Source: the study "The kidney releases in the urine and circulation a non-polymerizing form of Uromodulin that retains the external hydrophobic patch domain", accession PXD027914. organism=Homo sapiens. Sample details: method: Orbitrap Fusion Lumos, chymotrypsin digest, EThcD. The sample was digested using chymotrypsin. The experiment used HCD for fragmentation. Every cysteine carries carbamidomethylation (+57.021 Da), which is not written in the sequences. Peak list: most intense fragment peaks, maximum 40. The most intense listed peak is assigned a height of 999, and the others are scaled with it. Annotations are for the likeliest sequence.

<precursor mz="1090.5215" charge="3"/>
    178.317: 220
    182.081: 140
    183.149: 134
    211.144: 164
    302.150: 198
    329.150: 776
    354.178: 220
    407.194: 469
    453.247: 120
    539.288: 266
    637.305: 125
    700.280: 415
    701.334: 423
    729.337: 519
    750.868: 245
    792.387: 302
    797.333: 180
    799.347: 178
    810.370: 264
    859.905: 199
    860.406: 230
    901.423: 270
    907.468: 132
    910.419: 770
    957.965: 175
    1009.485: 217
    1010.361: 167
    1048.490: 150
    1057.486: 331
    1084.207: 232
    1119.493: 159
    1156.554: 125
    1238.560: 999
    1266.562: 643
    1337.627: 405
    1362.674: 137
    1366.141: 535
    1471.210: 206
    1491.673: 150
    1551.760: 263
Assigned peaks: 1238.560 = y10, 329.150 = y2, 1266.562 = b12, 1366.141 = b26++, 700.280 = internal-PDKDDE, 1337.627 = y11, 901.423 = b18-H2O++, 539.288 = y4, 810.370 = b16++, 1551.760 = y13, 860.406 = b17++ isotope, 354.178 = internal-PGAQ, 1471.210 = b28++, 859.905 = b17++, 302.150 = internal-FPG, 957.965 = b19-H2O++, 211.144 = internal-PI, 1119.493 = b11, 1491.673 = b15, 182.081 = y1, 183.149 = internal-PI-CO, 453.247 = internal-PGAQV
Peptide call: SMPM(+15.99)GGRIGSEFPGAQVTIVPDKDDEPIFY (prob. 0.50); else SM(+15.99)PMGGRIGSEFPGAQVTIVPDKDDEPIFY (prob. 0.35)
The site of the modification is ambiguous.
Taxon: Homo sapiens
Observed mass: 3268.543 Da